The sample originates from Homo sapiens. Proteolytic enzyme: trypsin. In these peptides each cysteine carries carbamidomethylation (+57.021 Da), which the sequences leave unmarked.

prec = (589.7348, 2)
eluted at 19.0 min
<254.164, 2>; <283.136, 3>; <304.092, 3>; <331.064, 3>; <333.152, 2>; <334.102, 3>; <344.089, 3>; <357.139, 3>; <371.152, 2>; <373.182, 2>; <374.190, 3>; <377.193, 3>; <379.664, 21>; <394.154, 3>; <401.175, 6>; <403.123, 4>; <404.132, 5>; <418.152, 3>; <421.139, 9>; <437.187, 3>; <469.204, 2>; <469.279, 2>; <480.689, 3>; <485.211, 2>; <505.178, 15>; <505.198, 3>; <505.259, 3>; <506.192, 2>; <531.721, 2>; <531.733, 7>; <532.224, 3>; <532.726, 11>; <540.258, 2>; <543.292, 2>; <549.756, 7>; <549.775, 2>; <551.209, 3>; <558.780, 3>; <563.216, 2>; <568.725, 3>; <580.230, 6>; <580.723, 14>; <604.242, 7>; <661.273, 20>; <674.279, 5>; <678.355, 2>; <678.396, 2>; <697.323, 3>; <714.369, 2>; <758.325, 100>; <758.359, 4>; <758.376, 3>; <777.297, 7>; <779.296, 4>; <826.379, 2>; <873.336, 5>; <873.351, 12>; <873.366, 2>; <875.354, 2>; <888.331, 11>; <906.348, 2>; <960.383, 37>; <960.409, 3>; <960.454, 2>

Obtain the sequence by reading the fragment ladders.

The precursor ion at m/z 589.7348 carries charge 2+, so its neutral mass is 1177.455 Da.

The y-ion series, read from the C-terminus, with a start of 19.018 (water plus a proton):
y? 418.152: +399.134 = an unresolved gap
y? 505.178: +87.026 = S
y? 604.242: +99.064 = V
y? 661.273: +57.031 = G
y? 758.325: +97.052 = P
y? 873.351: +115.026 = D
y? 960.383: +87.032 = S
What is left from the last y ion to MH+: 218.08 = a gap (could be A + M(+15.99), or M + S, in either order)

Starting from a proton (1.007), the b series reads from the N-terminus:
b? 421.139: +420.132 = an unresolved gap
b? 674.279: +253.140 = a gap (could be P + R, in either order)
Mass difference, last b ion to MH+ minus H2O: 486.17 = an unresolved gap

Result: [218.08]SDPGVS[399.134], incomplete where a mass is shown.

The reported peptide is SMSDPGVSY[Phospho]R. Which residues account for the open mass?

SM accounts for the 218.08 gap (calc. 218.073).
Y[Phospho]R accounts for the 399.134 gap (calc. 399.131).
Whole peptide: calculated 1177.447 Da, measured 1177.455.

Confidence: high, 99%
Identified fragments:
ion	m/z
internal SDPG	357.139
y6-NH3(2+)	371.152
y6(2+)	379.664
b4-H2O	403.123
y2	418.152
b4	421.139
y7(2+)	437.187
y8(2+)	480.689
y3	505.178
prec-H2O(2+)	580.723
y4	604.242
y5	661.273
b7	674.279
y6	758.325
y7	873.351
y8	960.383